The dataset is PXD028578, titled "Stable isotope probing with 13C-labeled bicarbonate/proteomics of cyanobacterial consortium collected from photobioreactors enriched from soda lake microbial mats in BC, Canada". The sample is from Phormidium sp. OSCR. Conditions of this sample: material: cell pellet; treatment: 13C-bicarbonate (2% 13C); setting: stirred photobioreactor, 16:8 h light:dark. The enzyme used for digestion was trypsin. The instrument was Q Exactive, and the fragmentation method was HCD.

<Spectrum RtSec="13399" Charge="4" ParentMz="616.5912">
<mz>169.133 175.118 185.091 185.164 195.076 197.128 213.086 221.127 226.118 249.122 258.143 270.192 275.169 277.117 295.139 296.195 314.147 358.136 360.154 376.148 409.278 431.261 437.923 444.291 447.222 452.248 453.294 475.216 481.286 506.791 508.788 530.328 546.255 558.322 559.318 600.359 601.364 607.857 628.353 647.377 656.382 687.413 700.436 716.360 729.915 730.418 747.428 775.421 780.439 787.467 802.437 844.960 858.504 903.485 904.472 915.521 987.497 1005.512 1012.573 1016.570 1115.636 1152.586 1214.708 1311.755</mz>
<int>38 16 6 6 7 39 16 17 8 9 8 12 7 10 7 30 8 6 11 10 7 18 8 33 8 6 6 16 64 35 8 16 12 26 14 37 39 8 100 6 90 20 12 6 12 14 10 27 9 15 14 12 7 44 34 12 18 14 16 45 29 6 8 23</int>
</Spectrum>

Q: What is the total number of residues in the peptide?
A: It contains 21 residues.

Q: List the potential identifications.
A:
  RLPNFFETFPVVLTDKDGIVR | confident, 99%

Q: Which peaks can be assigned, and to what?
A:
169.133 internal-PV-CO
175.118 y1+
197.128 internal-PV
221.127 internal-TF-CO
249.122 internal-TF
270.192 b2+
277.117 internal-FE
296.195 internal-PVV
409.278 internal-PVVL
437.923 y12+++
444.291 y4+
452.248 y8++
453.294 a4+
475.216 internal-ETFP
481.286 b4+
508.788 y9++
558.322 y10++
559.318 y5+
600.359 a5+
607.857 y11++
628.353 b5+
647.377 y12-H2O++
656.382 y12++
687.413 y6+
729.915 y13++
730.418 y13++ isotope
747.428 a6+
775.421 b6+
780.439 y14++
802.437 y7+
844.960 y15++
903.485 y8+
987.497 b8-H2O+
1005.512 b8+
1016.570 y9+
1115.636 y10+
1152.586 b9+
1214.708 y11+
1311.755 y12+

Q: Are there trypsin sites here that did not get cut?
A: n = 2; after R1 and K16.